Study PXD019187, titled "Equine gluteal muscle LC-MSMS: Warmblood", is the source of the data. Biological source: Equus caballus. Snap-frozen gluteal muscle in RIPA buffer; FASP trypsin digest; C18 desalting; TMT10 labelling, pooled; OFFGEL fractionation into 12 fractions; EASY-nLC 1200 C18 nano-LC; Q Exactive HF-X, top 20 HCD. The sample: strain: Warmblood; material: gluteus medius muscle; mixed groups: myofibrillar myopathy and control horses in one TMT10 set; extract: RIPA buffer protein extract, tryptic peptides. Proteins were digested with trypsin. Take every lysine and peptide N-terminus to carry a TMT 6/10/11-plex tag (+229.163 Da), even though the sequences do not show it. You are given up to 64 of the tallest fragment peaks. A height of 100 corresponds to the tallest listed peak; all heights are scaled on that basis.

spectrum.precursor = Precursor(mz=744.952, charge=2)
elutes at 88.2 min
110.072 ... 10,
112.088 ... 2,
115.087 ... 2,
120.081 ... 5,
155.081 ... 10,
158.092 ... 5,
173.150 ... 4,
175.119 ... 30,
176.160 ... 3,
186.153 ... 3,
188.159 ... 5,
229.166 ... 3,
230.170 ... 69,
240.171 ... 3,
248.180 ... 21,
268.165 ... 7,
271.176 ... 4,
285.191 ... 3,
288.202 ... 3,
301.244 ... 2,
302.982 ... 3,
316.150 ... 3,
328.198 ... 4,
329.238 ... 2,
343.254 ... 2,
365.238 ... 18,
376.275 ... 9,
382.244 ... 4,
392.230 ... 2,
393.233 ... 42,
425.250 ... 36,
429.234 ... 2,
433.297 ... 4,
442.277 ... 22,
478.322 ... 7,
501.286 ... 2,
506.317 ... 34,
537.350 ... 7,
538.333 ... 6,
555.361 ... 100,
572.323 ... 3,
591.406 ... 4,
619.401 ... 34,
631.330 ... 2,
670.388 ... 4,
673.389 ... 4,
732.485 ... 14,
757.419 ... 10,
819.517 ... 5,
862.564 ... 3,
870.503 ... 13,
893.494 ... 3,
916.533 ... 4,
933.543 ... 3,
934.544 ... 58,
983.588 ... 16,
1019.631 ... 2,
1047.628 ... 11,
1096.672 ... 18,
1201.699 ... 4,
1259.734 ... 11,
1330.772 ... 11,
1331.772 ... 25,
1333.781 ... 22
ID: YLLLSDLPGIR
Certainty: 0.99
Modified residues: only the fixed ones; Elemental formula: C67[13C]4H118N15[15N]O18; Share of listed intensity explained: 76%; Bond coverage: 9 of 10; Organism: Equus caballus
Assigned peaks: y5 at 555.361, cleaved tag at 230.170, b6 at 934.544, b1 at 393.233, y4-NH3 at 425.250, b2 at 506.317, b3 at 619.401, y1 at 175.119, y4 at 442.277, a1 at 365.238, y10 at 1096.672, y9 at 983.588, b4 at 732.485, y8 at 870.503, b7 at 1047.628, y7 at 757.419, int(PG) at 155.081, int(LPG) at 268.165, a2 at 478.322, y5-NH3 at 538.333, b5 at 819.517, y1-NH3 at 158.092, b6-H2O at 916.533, a3 at 591.406, y6 at 670.388, y3-NH3 at 328.198, y2-NH3 at 271.176, b9 at 1201.699, int(LSD) at 316.150, y2 at 288.202, immonium R-NH3 at 112.088, a7 at 1019.631, int(LLSD) at 429.234